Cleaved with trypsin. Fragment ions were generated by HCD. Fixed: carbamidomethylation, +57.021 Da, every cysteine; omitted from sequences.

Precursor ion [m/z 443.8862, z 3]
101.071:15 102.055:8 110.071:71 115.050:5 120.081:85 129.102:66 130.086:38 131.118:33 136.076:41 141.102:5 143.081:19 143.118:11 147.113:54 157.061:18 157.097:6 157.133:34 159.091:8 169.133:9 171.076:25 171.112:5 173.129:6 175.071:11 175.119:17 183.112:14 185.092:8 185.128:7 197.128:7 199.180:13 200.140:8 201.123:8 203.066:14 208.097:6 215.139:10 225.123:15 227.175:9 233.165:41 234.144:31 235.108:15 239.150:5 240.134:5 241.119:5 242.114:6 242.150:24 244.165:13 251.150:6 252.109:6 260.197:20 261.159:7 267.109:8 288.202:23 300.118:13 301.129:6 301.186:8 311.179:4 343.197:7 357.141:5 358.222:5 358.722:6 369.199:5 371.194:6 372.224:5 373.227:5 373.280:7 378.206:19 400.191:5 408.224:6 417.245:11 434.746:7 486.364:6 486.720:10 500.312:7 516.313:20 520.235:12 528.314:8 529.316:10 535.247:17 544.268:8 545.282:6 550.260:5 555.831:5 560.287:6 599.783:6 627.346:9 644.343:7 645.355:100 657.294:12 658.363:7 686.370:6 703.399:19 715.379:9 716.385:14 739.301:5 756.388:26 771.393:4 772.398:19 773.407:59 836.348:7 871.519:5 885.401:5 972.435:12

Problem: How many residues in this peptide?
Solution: 12 amino acid residues.

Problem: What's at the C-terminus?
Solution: K (lysine).

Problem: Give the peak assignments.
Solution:
147.113  y1 +K
234.144  y2 +S
520.235  y5 +NGD
657.294  y6 +H
885.401  y8 +DL
972.435  y9 +S
486.720  y9++
535.247  y10++ +P
261.159  b2 +FL
129.102  y1-H2O
130.086  y1-NH3
252.109  y5-NH3++
233.165  a2
300.118  int(PSD)
550.260  int(PSDLH)
110.071  imm. H
120.081  imm. F

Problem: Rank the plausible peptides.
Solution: FLPSDLHNGDSK - firm, 99%

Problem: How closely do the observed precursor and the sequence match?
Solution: A theoretical m/z of 443.8860 puts the error at +0.5 ppm.

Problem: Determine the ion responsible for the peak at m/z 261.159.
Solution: The ion at m/z 261.159 is b2, corresponding to the first 2 residues (FL), charge 1+.

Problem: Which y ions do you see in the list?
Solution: y1, y2, y5, y6, y8, y9 and y10.

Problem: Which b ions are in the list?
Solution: b2.